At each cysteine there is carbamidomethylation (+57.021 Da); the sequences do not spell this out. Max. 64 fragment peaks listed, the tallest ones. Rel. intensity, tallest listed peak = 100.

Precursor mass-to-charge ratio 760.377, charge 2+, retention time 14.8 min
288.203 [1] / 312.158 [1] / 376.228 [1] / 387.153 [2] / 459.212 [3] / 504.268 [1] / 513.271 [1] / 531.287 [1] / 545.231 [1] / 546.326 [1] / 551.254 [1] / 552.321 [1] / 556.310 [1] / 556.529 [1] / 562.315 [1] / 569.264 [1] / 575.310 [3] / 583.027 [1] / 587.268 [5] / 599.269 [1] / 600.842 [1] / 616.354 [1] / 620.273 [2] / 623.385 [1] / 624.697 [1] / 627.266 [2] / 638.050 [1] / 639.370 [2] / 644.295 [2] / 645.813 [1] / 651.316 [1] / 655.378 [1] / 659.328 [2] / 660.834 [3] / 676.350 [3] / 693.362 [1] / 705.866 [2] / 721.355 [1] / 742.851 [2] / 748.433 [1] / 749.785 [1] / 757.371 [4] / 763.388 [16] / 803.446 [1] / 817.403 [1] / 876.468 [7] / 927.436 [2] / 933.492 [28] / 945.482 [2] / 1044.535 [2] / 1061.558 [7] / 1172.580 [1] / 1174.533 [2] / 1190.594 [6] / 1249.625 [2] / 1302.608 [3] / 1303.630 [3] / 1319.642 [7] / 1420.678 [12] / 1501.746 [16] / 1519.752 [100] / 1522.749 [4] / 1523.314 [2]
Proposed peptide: VTEEQGLSTAEVEK
Conf.: very high
Matched intensity: 76%
Observed mass: 1518.739 Da
Annotated peaks:
y4	504.268
y5	575.310
y6	676.350
y7	763.388
y8	876.468
y9	933.492
y10	1061.558
y10^2	531.287
y11	1190.594
y12	1319.642
y13	1420.678
b4	459.212
b5	587.268
b6	644.295
b7	757.371
y6-NH3	659.328
y10-NH3	1044.535
y11-H2O	1172.580
y12-NH3	1302.608
y12-H2O^2	651.316
b3-H2O	312.158
b5-H2O	569.264
b6-NH3	627.266
b9-H2O	927.436
parent	1519.752
int EEQ	387.153

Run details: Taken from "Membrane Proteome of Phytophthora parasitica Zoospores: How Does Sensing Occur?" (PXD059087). Sample source (organism): Phytophthora nicotianae. Sample details: material: zoospore flagella membrane fraction; time: zoospore stage; medium: V8 liquid medium, then 2% water agar for 7 days, zoospores released in water; extract: membrane-enriched (Mem-PER), SDS-PAGE gel band in-gel tryptic digest. The protease here was trypsin. Note that the instrument was timsTOF Pro.